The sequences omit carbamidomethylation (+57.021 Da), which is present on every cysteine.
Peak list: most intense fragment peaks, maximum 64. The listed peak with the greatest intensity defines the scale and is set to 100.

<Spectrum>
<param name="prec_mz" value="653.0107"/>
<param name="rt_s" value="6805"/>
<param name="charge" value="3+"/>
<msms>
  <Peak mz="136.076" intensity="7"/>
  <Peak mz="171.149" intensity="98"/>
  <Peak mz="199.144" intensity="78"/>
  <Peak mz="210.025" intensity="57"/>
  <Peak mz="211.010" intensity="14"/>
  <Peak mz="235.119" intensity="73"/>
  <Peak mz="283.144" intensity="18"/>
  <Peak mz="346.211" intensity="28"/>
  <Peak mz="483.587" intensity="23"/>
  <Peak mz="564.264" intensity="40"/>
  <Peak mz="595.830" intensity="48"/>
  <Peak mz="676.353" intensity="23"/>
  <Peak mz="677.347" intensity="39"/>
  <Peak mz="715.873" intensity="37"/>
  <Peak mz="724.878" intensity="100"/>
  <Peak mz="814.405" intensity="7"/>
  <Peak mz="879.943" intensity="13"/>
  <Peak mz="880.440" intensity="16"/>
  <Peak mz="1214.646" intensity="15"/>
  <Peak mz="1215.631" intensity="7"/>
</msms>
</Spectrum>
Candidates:
1. VVFYPHTTVVHIGGESSK: 0.90
Cleavages seen: 8 of 17
Source protein: Glycosyl transferase (PP_3135, Q88I66)
Residues: 215-232
Taxon: Pseudomonas putida
Observed mass: 1956.010 Da
Order taken from the database: T7-V10, G13-K18
Annotated peaks: 136.076 = Y immonium, 171.149 = a2, 199.144 = b2, 235.119 = int PH, 346.211 = b3, 564.264 = y6, 676.353 = y13++, 677.347 = y7, 715.873 = y14-H2O++, 724.878 = y14++, 814.405 = y8, 879.943 = y16++, 880.440 = y16++ iso1, 1214.646 = y12

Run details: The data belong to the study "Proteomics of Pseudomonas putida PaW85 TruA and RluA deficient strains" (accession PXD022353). Species sampled: Pseudomonas putida KT2440. Sample conditions: strain: PaW85 (KT2440 isogenic); material: whole cells; genotype: truA deletion; medium: M9 glucose + casamino acids; time: mid-log phase. Digestion protease: trypsin. Mass spectrometer: LTQ Orbitrap XL.